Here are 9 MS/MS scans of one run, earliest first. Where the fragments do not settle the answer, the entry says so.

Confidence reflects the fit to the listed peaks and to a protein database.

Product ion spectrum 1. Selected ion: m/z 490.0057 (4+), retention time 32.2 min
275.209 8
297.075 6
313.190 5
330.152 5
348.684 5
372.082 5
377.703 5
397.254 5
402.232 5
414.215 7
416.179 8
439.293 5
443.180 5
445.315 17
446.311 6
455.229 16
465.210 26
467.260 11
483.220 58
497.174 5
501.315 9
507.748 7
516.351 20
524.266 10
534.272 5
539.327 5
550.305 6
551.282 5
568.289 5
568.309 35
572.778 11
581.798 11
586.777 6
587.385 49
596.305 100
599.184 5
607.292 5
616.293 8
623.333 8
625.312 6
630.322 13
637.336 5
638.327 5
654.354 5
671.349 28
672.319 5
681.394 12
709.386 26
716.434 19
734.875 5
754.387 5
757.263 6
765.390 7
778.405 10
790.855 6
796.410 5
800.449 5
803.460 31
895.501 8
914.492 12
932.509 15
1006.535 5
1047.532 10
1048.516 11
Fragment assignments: 275.209 [y2+] | 313.190 [AAGL internal] | 402.232 [y8++] | 445.315 [y4+] | 465.210 [b5-H2O+] | 483.220 [b5+] | 516.351 [y5+] | 524.266 [y10++] | 568.309 [a6+] | 572.778 [y11-NH3++] | 587.385 [y6+] | 596.305 [b6+] | 616.293 [y12-NH3++] | 681.394 [a7+] | 709.386 [b7+] | 716.434 [y7+] | 778.405 [b8-H2O+] | 796.410 [b8+] | 803.460 [y8+] | 914.492 [y9-H2O+] | 932.509 [y9+] | 1047.532 [y10+]
Hits:
- E(-h2o)GGKELLSNDESEAAGLKK 70%
- EGGKE(-h2o)LLSNDESEAAGLKK 15%
Same sequence; the site is what is uncertain.
Organism: Homo sapiens

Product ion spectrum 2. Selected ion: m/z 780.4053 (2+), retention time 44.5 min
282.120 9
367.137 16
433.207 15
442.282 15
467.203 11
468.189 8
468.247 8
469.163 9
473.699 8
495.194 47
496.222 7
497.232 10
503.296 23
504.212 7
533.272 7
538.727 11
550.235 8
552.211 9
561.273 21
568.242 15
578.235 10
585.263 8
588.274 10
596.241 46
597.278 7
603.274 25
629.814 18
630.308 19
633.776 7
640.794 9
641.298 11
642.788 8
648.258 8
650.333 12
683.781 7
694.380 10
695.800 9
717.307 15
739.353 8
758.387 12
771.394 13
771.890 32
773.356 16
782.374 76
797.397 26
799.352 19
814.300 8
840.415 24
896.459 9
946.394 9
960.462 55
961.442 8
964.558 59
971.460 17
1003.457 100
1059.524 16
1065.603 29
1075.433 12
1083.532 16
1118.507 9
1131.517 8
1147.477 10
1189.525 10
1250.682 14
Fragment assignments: 282.120 [a3+] | 367.137 [b4+] | 442.282 [y4+] | 467.203 [a5+] | 495.194 [b5+] | 578.235 [b6-H2O+] | 596.241 [b6+] | 694.380 [y14++] | 771.394 [precursor-H2O++] | 771.890 [precursor-NH3++] | 964.558 [y10+] | 1065.603 [y11+] | 1118.507 [b12+] | 1250.682 [y13+]
Hits:
- GS(fo)HGQTPSPGALPLGR 20%
- (fo)-GSHGQTPSPGALPLGR 15%
Same sequence; the site is what is uncertain.

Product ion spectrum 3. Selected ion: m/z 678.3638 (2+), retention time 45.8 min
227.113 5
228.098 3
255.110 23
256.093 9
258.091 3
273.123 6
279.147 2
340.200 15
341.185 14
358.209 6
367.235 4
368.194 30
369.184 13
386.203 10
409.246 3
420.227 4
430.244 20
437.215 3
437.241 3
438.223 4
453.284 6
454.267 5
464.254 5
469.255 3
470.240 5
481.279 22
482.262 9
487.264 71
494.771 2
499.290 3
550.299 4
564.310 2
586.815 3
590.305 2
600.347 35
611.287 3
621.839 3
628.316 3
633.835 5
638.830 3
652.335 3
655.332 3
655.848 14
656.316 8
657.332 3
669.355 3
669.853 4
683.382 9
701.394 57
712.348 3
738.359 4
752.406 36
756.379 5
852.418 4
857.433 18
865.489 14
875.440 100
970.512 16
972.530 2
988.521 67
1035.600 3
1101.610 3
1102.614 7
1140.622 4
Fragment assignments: 227.113 [a3+] | 255.110 [b3+] | 340.200 [a4+] | 367.235 [T(-h2o)GII internal] | 368.194 [b4+] | 430.244 [y4+] | 438.223 [y8++] | 453.284 [a5+] | 464.254 [b5-NH3+] | 469.255 [y5-H2O+] | 470.240 [y5-NH3+] | 481.279 [b5+] | 487.264 [y5+] | 494.771 [y9++] | 600.347 [y6+] | 655.332 [b6+] | 669.355 [precursor-H2O++] | 669.853 [precursor-NH3++] | 683.382 [y7-H2O+] | 701.394 [y7+] | 738.359 [b7-H2O+] | 756.379 [b7+] | 852.418 [b8-NH3+] | 857.433 [y8-H2O+] | 875.440 [y8+] | 970.512 [y9-H2O+] | 988.521 [y9+] | 1101.610 [y10+] | 1140.622 [y11-H2O+]
Hits:
- NT(-h2o)GIIC(pam)TIGPASR 60%

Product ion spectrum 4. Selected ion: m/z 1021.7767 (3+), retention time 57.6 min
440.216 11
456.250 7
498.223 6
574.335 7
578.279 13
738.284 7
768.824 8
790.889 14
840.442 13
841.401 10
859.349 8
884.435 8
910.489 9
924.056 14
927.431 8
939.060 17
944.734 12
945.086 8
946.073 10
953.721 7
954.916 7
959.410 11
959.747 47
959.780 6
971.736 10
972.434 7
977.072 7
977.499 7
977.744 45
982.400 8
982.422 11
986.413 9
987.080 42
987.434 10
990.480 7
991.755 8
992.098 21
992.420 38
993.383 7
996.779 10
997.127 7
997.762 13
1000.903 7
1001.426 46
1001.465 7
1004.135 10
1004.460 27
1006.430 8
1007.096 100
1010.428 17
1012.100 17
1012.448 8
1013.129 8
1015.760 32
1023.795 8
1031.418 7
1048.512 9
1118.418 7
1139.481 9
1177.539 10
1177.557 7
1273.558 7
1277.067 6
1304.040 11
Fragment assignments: 440.216 [b5-H2O+] | 574.335 [y5+] | 790.889 [y15++] | 841.401 [y16++] | 910.489 [y9+] | 987.434 [b10+] | 1001.426 [y19-H2O++] | 1010.428 [y19++] | 1015.760 [precursor-H2O+++]
Hits:
- STPTAEAEEAGIGDTPSLEDEAAGHVTQAR with an iron(III) ion in place of three protons (+52.911 Da) (unlocalised) 40%

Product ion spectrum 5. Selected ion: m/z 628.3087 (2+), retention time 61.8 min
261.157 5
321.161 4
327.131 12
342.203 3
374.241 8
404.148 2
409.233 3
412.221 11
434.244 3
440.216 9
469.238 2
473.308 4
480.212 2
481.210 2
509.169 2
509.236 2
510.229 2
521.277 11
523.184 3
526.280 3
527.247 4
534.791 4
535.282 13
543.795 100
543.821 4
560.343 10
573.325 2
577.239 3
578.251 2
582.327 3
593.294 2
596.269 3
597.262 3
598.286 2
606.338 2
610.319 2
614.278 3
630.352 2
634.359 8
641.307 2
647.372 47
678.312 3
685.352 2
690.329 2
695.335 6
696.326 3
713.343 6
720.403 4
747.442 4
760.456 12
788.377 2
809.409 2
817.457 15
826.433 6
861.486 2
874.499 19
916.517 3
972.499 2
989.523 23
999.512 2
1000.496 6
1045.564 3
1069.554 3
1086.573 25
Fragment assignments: 321.161 [y2+] | 434.244 [y3+] | 509.169 [b5+] | 521.277 [y4+] | 634.359 [y5+] | 747.442 [y6+] | 861.486 [y7+]
Hits:
- VC(triox)GSNLLSIC(pam)K 35%

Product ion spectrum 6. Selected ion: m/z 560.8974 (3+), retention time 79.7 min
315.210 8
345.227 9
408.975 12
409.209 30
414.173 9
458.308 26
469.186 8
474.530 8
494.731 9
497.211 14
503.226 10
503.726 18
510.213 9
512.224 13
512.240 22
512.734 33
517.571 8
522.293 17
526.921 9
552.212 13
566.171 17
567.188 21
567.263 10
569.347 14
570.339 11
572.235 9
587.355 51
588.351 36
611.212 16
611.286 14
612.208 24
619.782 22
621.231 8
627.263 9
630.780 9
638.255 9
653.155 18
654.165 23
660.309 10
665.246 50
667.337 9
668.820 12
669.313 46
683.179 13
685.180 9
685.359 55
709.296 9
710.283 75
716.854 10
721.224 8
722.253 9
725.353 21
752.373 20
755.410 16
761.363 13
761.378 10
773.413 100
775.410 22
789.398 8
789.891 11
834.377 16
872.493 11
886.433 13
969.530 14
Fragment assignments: 409.209 [y3+] | 474.530 [y12+++] | 522.293 [y4+] | 667.337 [y5-H2O+] | 683.179 [b7+] | 685.359 [y5+]
Hits:
- MGAPESGLAEYLFDK, carrying an iron(III) ion in place of three protons (+52.911 Da) at an undetermined site 40%

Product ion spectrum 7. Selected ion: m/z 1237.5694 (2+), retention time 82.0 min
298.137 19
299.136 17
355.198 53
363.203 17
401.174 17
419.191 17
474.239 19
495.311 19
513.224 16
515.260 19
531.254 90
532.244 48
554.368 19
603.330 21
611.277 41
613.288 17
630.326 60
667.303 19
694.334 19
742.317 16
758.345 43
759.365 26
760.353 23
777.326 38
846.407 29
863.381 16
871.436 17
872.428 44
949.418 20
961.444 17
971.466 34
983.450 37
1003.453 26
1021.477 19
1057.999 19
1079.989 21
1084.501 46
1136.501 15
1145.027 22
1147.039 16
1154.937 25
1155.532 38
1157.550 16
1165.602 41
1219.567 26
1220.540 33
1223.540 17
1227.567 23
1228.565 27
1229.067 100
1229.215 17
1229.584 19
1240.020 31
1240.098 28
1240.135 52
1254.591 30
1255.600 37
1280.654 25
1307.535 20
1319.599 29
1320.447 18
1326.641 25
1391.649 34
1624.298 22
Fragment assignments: 474.239 [b4+] | 531.254 [b5+] | 630.326 [b6+] | 846.407 [b8+] | 863.381 [y16-H2O++] | 961.444 [b9+] | 983.450 [y8+] | 1084.501 [y9+] | 1155.532 [y10+] | 1220.540 [b12+] | 1228.565 [precursor-H2O++] | 1229.067 [precursor-NH3++] | 1254.591 [y11+] | 1255.600 [y11+ isotope] | 1319.599 [b13+]
Hits:
- VSC(pam)LGVTDDGMAVATGSW(ox)DSFLR 35%

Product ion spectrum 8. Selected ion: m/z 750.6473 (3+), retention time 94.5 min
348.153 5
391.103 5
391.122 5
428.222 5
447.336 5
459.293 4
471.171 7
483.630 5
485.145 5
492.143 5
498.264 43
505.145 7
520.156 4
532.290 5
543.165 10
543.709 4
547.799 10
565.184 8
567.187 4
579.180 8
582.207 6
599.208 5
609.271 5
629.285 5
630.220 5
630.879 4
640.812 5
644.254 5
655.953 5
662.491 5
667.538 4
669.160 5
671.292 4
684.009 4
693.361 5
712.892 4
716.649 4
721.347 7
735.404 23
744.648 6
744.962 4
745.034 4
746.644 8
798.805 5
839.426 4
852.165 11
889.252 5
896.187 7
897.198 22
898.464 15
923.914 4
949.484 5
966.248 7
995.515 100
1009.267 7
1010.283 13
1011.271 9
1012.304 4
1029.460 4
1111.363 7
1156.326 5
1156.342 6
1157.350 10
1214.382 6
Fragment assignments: 348.153 [FEA internal] | 459.293 [y4+] | 498.264 [y8++] | 547.799 [y9++] | 735.404 [y6+] | 744.648 [precursor-H2O+++] | 744.962 [precursor-NH3+++] | 896.187 [b7+] | 898.464 [y7+] | 995.515 [y8+] | 1009.267 [b8+] | 1156.342 [b9+]
Hits:
- M(ox)SNYDTDLFVPYFEAIQK and an iron(III) ion in place of three protons (+52.911 Da), position not fixed by the fragments 40%

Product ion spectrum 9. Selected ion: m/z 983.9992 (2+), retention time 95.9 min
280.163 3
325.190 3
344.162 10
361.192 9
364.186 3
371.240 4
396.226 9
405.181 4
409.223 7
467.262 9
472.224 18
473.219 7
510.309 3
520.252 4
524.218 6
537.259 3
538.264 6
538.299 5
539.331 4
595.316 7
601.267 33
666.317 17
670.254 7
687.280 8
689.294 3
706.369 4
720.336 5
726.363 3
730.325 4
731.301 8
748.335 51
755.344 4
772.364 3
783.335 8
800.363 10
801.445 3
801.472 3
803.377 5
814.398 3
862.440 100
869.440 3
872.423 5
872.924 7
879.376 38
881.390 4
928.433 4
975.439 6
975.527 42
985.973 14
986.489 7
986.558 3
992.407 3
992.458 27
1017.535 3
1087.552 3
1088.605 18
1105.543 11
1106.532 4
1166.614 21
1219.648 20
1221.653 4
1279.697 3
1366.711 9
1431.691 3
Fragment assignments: 325.190 [PVGA internal] | 344.162 [b3+] | 409.223 [y3+] | 472.224 [b4+] | 520.252 [y4-H2O+] | 538.264 [y4+] | 601.267 [b5+] | 666.317 [y6+] | 720.336 [a6+] | 730.325 [b6-H2O+] | 731.301 [b6-NH3+] | 748.335 [b6+] | 862.440 [y8+] | 879.376 [b7+] | 975.439 [b8-NH3+] | 975.527 [y9+] | 992.458 [b8+] | 1087.552 [b9-H2O+] | 1088.605 [y10+] | 1105.543 [b9+] | 1219.648 [y11+] | 1366.711 [y12+]
Hits:
- (fo)-LAMQEFMILPVGAESFR 90%
Monoisotopic mass: 1965.9692 Da
Matched intensity: 66%
Organism: Homo sapiens

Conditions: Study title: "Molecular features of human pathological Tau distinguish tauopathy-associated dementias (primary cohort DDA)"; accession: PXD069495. Organism(s): Homo sapiens. Recorded for this sample: material: cerebral cortex; clinical group: chronic traumatic encephalopathy; extract: sarkosyl-insoluble fraction. The digest was prepared with trypsin. Measured on timsTOF Pro.